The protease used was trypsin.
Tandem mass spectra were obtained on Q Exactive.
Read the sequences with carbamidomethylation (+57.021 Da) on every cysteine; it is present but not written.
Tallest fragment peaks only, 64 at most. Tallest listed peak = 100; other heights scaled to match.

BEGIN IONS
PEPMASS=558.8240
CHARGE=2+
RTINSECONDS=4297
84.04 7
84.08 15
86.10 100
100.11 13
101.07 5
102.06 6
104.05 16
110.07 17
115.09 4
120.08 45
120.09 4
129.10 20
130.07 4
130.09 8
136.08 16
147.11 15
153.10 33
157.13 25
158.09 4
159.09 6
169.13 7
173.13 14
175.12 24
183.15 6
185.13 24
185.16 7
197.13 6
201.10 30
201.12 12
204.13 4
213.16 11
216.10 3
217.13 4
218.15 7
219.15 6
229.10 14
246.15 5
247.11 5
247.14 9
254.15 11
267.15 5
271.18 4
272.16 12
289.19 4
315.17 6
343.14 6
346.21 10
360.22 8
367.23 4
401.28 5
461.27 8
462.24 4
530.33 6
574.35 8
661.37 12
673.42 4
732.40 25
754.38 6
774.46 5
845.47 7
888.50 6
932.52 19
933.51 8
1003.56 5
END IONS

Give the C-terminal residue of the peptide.
Arginine (R).

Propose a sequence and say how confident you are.
LASLAMELIR
Probability: 0.99

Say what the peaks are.
- immonium E-H2O, 84.04
- immonium L/I, 86.10
- immonium E, 102.06
- immonium M, 104.05
- a2, 157.13
- y1-NH3, 158.09
- y1, 175.12
- b2, 185.13
- b3-H2O, 254.15
- y2-NH3, 271.18
- b3, 272.16
- b4-H2O, 367.23
- y3, 401.28
- y4, 530.33
- y5, 661.37
- y6, 732.40
- y8, 932.52
- y9, 1003.56

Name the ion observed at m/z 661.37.
The signal at m/z 661.37 corresponds to y5, namely the last 5 residues (MELIR), charge 1+.